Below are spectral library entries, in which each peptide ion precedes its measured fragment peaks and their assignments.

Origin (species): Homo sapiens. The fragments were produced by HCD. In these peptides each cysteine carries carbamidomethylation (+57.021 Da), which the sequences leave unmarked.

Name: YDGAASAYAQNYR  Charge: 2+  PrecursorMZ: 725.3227
101.071 <0.106> [Q immonium]
110.072 <0.121>
120.081 <0.187>
129.056 <0.033>
129.066 <0.081> [int(GA)]
129.102 <0.203>
130.086 <0.068>
131.070 <0.100>
136.076 <1.000> [Y immonium]
147.113 <0.097>
149.081 <0.082>
157.133 <0.047>
158.092 <0.059> [y1-17]
171.113 <0.173>
173.055 <0.060> [int(DG)]
175.119 <0.192> [y1]
185.129 <0.053>
195.112 <0.056>
197.128 <0.067>
198.087 <0.066>
200.103 <0.077> [int(AQ)]
207.113 <0.117>
216.098 <0.080>
230.114 <0.073> [int(AAS)]
233.092 <0.113>
242.150 <0.200>
244.093 <0.355> [int(DGA)]
244.166 <0.125>
251.103 <0.181> [a2]
260.160 <0.051>
269.125 <0.064>
270.181 <0.085>
279.098 <0.386> [b2]
287.135 <0.070> [int(GAAS)]
305.111 <0.057>
315.131 <0.190> [int(DGAA)]
336.119 <0.541> [b3]
338.182 <0.058> [y2]
341.218 <0.706>
344.157 <0.049>
361.151 <0.146>
362.134 <0.108>
379.162 <0.115> [a4]
384.151 <0.076>
407.156 <0.083> [b4]
433.172 <0.084>
450.196 <0.058>
452.226 <0.097> [y3]
476.175 <0.081>
580.284 <0.147> [y4]
651.322 <0.354> [y5]
723.487 <0.102>
814.384 <0.515> [y6]
885.422 <0.432> [y7]
921.377 <0.052>
954.401 <0.118>
972.453 <0.851> [y8]
976.526 <0.102>
1043.491 <0.559> [y9]
1114.540 <0.094>
1115.510 <0.052>
1171.552 <0.212> [y11]
1286.575 <0.096> [y12]
1287.562 <0.070>
How sure: confident, 99%

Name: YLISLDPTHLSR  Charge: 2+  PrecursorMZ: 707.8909
110.072 <0.157> [H immonium]
119.050 <0.053>
120.081 <0.247>
129.067 <0.027>
129.103 <0.150>
130.087 <0.029>
136.076 <0.528> [Y immonium]
141.067 <0.027>
141.103 <0.083>
147.114 <0.063>
157.135 <0.082>
158.093 <0.063> [y1-17]
159.092 <0.058>
169.098 <0.074>
173.129 <0.092> [int(IS-28)]
175.120 <0.157> [y1]
183.114 <0.033> [int(IS-18)]
183.150 <0.025>
185.129 <0.087>
197.129 <0.096>
199.182 <0.037> [int(LI-28)]
201.124 <0.120> [int(IS)]
215.140 <0.223>
225.125 <0.083>
227.176 <0.056> [int(LI)]
232.141 <0.184>
243.112 <0.028>
243.134 <0.195>
249.161 <0.622> [a2]
277.156 <0.402> [b2]
296.198 <0.060>
298.141 <0.098> [int(SLD-18)]
299.140 <0.066>
310.213 <0.027>
314.173 <0.036>
316.151 <0.026> [int(SLD)]
338.209 <0.170>
346.179 <0.102>
353.185 <0.076>
354.181 <0.027>
356.218 <0.080>
362.207 <0.031>
364.187 <0.034>
409.248 <0.077>
458.238 <0.537>
512.297 <0.035> [y4]
516.290 <0.101>
569.817 <0.031> [y10^2+]
631.320 <0.029>
647.341 <0.069>
710.397 <1.000> [y6]
744.400 <0.096>
759.363 <0.081>
825.426 <0.169> [y7]
832.452 <0.054>
843.469 <0.027>
874.396 <0.098>
889.440 <0.028>
938.507 <0.073> [y8]
987.483 <0.026>
1025.542 <0.139> [y9]
1058.505 <0.060>
1138.644 <0.103>
1139.627 <0.068>
How sure: confident, 99%

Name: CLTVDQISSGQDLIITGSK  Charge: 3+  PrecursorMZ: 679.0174
101.071 <0.257> [Q immonium]
102.055 <0.188>
120.081 <0.960>
129.102 <0.714> [y1-18]
136.075 <0.604>
143.117 <0.667>
147.112 <0.648> [y1]
159.076 <0.146> [int(TG)]
159.112 <0.200>
173.128 <0.714> [int(TV-28)]
183.111 <0.247> [int(TV-18)]
187.106 <0.145>
201.122 <0.838> [int(TV)]
216.096 <0.231> [int(DQ-28)]
221.128 <0.203>
244.092 <0.164> [int(DQ)]
244.165 <0.955>
246.127 <0.594> [a2]
251.120 <0.224>
267.114 <0.275>
274.121 <0.284> [b2]
291.164 <0.475> [y3]
295.109 <0.217>
315.166 <0.152>
316.149 <0.159> [int(TVD)]
357.157 <0.257> [b3-18]
375.165 <0.150> [b3]
375.207 <0.165>
392.214 <0.952> [y4]
414.974 <0.152>
444.208 <0.161> [int(TVDQ)]
450.213 <0.290>
456.223 <0.244> [b4-18]
470.260 <0.684> [int(QDLI)]
505.296 <0.876> [y5]
532.220 <0.149>
571.249 <0.158> [b5-18]
588.268 <0.182>
589.266 <0.183> [b5]
611.837 <0.173>
618.379 <0.848> [y6]
630.308 <0.145>
638.792 <0.162>
659.365 <0.564>
660.377 <0.192>
670.319 <0.167>
671.331 <0.198>
674.308 <0.158>
675.312 <0.207>
699.302 <0.531> [b6-18]
717.315 <0.761> [b6]
731.461 <0.584> [y7]
758.387 <0.178>
846.488 <1.000> [y8]
849.391 <0.203>
950.449 <0.552>
972.506 <0.157>
997.463 <0.150>
1031.560 <0.276> [y10]
1059.525 <0.933>
1061.512 <0.164> [b10]
1079.521 <0.153>
1118.587 <0.501> [y11]
1205.631 <0.476> [y12]
How sure: confident, 99%

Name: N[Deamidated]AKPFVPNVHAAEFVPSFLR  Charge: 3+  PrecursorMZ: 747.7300
110.072 <0.126> [H immonium]
120.081 <0.124> [F immonium]
129.103 <1.000>
136.076 <0.052>
145.098 <0.186>
159.077 <0.044> [a2]
159.092 <0.037>
173.093 <0.122>
175.120 <0.091> [y1]
200.140 <0.061> [int(AK)]
210.124 <0.036>
212.104 <0.088> [int(PN)]
217.134 <0.082> [int(PF-28)]
230.114 <0.042>
245.129 <0.216> [int(PF)]
297.157 <0.078> [b3-18]
311.172 <0.085> [int(VPN)]
315.167 <0.041> [b3]
344.198 <0.109> [int(PFV)]
448.233 <0.047> [int(PNVH)]
495.782 <0.028>
509.994 <0.051>
519.267 <0.054> [int(PNVHA)]
553.296 <0.037> [b10^2+]
588.295 <0.173>
588.815 <0.039> [b11^2+]
602.333 <0.033> [y5-17]
619.358 <0.309> [y5]
637.342 <0.083> [y11^2+]
654.364 <0.060> [int(PFVPNV)]
655.345 <0.031>
657.359 <0.028>
658.360 <0.056> [b6]
688.855 <0.029> [b13^2+]
718.428 <0.058> [y6]
735.364 <0.191>
739.380 <0.051>
749.382 <0.085>
760.357 <0.031>
791.423 <0.050>
792.422 <0.408> [y14^2+]
841.956 <0.097> [y15^2+]
850.390 <0.131>
862.464 <0.050>
865.493 <0.127> [y7]
866.520 <0.054>
898.359 <0.033>
898.856 <0.041>
915.992 <0.035>
964.018 <0.390> [y17^2+]
965.510 <0.110>
968.515 <0.068> [b9]
978.491 <0.074>
994.543 <0.116> [y8]
1033.935 <0.049>
1065.576 <0.260> [y9]
1125.556 <0.068>
1126.544 <0.032>
1136.614 <0.240> [y10]
1226.613 <0.041>
1273.674 <0.171> [y11]
1308.669 <0.036>
1583.844 <0.112> [y14]
1584.837 <0.122> [y14 13C]
How sure: probable, 90%